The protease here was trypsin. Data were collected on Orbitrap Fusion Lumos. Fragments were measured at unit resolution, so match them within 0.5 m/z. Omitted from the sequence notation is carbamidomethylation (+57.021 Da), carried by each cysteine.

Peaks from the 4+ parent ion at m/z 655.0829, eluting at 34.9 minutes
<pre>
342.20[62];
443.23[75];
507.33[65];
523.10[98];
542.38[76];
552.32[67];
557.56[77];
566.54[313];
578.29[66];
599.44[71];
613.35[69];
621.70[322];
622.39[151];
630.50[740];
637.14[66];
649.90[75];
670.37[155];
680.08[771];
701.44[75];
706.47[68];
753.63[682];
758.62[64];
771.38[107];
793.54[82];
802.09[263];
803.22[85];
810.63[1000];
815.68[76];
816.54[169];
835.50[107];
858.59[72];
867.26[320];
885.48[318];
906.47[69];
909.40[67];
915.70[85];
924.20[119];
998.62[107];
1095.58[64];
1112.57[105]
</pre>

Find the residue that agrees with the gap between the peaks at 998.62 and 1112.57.
Delta = 113.95; match: asparagine (N) (residue mass 114.04).

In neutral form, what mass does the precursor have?
2616.302 Da = 4 × (m/z − 1.00728).

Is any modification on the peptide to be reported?
No modifications to list.

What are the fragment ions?
y14++ 810.63 | y12++ or b13++ 680.08 | b12++ 630.50 | y13++ 753.63 | y15++ 867.26 | b9 885.48 | y10++ 566.54 | y7 816.54 | b7 670.37 | y16++ 924.20 | b10 998.62 | b8 771.38 | b11 1112.57 | y9++ 523.10 | b5 542.38 | y6 701.44 | b9++ 443.23 | b6 599.44 | b11-NH3 1095.58 | b3 342.20

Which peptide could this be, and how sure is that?
FGHVTGATNLNFVQSIDDEAGRLR
Confidence: very strong

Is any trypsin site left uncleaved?
1 missed: after R22.

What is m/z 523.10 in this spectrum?
Peak at m/z 523.10, assigned y9++: the last 9 residues (IDDEAGRLR), charge 2+.

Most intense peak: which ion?
The peak at m/z 810.63 comes from y14++, that is, the last 14 residues (NFVQSIDDEAGRLR), charge 2+.